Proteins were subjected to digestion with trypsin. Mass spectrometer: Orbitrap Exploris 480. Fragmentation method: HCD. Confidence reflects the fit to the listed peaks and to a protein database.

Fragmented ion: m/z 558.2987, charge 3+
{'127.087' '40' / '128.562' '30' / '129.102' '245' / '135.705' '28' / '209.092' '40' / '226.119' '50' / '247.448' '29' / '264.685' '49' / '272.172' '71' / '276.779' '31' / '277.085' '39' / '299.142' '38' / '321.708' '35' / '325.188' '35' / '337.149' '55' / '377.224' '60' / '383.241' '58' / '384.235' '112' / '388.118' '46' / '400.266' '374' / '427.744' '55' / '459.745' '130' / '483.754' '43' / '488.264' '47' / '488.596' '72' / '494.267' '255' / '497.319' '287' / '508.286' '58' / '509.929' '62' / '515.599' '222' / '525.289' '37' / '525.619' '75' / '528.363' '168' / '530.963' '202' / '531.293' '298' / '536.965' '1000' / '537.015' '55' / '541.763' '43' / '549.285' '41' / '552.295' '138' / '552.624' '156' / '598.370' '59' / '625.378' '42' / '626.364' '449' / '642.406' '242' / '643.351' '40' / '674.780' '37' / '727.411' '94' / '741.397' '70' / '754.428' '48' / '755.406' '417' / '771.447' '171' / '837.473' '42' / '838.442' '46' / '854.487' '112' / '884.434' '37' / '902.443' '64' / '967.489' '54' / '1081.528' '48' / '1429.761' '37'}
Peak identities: 400.27 [y(3) +PRK] | 528.36 [y(4) +K] | 264.69 [y(4)^2+] | 642.41 [y(5) +N] | 321.71 [y(5)^2+] | 771.45 [y(6) +E] | 459.75 [y(7)^2+ +M[Oxidation]] | 384.24 [b(3) +[Carbamidomethyl]-RVA] | 497.32 [b(4) +L] | 626.36 [b(5) +E] | 755.41 [b(6) +E] | 902.44 [b(7) +M[Oxidation]] | 129.10 [y(1)-H2O] | 383.24 [y(3)-NH3] | 625.38 [y(5)-NH3] | 754.43 [y(6)-NH3] | 377.22 [y(6)-H2O^2+] | 854.49 [y(7)-CH4SO] | 427.74 [y(7)-CH4SO^2+] | 838.44 [b(7)-CH4SO] | 884.43 [b(7)-H2O] | 967.49 [b(8)-CH4SO] | 1081.53 [b(9)-CH4SO] | 598.37 [a(5)] | 727.41 [a(6)] | 536.97 [precursor-CH4SO^3+] | 552.30 [precursor-H2O^3+] | 552.62 [precursor-NH3^3+] | 277.09 [int(EM[Oxidation])]
Leading candidate: [Carbamidomethyl]-RVALEEM[Oxidation]ENKPRK (prob. 60%)